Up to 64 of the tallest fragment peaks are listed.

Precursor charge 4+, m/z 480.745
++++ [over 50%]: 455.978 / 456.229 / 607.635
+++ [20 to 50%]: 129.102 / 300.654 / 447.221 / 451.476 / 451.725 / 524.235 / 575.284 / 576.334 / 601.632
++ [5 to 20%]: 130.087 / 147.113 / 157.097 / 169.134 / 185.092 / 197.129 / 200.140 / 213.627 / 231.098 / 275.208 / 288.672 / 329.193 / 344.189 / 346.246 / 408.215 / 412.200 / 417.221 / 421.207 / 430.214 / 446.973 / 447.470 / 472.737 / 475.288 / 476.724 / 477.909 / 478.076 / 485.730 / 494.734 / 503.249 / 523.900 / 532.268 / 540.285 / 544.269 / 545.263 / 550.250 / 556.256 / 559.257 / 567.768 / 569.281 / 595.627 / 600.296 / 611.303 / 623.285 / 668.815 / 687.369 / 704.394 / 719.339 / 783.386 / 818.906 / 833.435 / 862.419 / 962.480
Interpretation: VPSAKTN(+0.98)GTTEEQTEAKK (confidence 0.99)
Modified residues: deamidation on N7; Calculated monoisotopic mass: 1918.9484 Da; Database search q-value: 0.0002; Protein match: Cell growth-regulating nucleolar protein (Lyar, Q08288); Taxon: Mus musculus; Observed mass: 1918.951 Da; Residues the ladder does not order: G8-T9
Assignments: 129.102 y1-H2O, 130.087 y1-NH3, 147.113 y1, 169.134 a2, 197.129 b2, 275.208 y2, 288.672 y5++, 344.189 y6-NH3++, 346.246 y3, 408.215 y7-H2O++, 417.221 y7++, 455.978 y17++++, 456.229 y17++++ iso1, 472.737 y8-H2O++, 475.288 y4, 532.268 y9++, 544.269 b11++, 575.284 y16+++, 576.334 y5, 600.296 int PSAKTN(+0.98), 607.635 y17+++, 611.303 y11++, 668.815 y12++, 687.369 y6-NH3, 704.394 y6, 719.339 y13++, 783.386 y14++, 818.906 y15++, 833.435 y7, 862.419 y16++, 962.480 y8

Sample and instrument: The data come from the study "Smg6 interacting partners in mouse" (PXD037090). The biological material was derived from Mus musculus. Sample conditions: material: chromatoid body from testis; genotype: control (Smg6 floxed, Ngn3-Cre negative); extract: DDX4 immunoprecipitation (chromatoid body isolation). Protease: trypsin. Measured on LTQ Orbitrap Elite (HCD).